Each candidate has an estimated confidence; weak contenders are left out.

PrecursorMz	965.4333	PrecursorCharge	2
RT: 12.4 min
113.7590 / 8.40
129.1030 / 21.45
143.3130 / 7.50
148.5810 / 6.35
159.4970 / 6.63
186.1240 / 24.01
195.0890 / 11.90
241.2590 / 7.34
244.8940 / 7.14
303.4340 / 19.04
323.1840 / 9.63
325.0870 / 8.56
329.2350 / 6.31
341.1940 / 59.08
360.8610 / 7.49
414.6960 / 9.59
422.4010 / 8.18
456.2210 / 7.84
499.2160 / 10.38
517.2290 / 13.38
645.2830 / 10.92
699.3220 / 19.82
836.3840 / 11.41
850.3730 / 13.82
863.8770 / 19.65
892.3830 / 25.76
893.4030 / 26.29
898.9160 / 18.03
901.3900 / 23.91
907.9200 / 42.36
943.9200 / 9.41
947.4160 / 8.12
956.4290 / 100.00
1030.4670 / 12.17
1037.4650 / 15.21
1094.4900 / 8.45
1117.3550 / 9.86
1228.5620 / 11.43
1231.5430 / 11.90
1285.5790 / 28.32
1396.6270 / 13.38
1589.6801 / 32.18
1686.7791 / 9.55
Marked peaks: 341.1940 is y3, 456.2210 is y4, 699.3220 is y6, 836.3840 is y7, 893.4030 is y8, 1030.4670 is y9, 1228.5620 is y11, 1285.5790 is y12, 907.9200 is y17++, 517.2290 is b5, 645.2830 is b6, 1037.4650 is b10, 1094.4900 is b11, 1231.5430 is b12, 1589.6801 is b15, 863.8770 is b16++, 892.3830 is b17++, 129.1030 is y1-H2O, 186.1240 is y2-H2O, 323.1840 is y3-H2O, 1396.6270 is y13-NH3, 898.9160 is y17-H2O++, 499.2160 is b5-H2O, 956.4290 is prec-H2O++, 195.0890 is internal HG
Interpretation: DSGKEQGPTHGHGWDHGK
Confidence in the match: almost certain
Mods: none
Molecular formula: C81H116N28O28
Calculated monoisotopic mass: 1928.8514 Da
Precursor error: +0.3 ppm
Explained intensity: 76%
Backbone bonds with an ion: 12 of 17
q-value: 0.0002

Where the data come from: Protein cleavage by trypsin. The spectra were recorded on Q Exactive HF-X.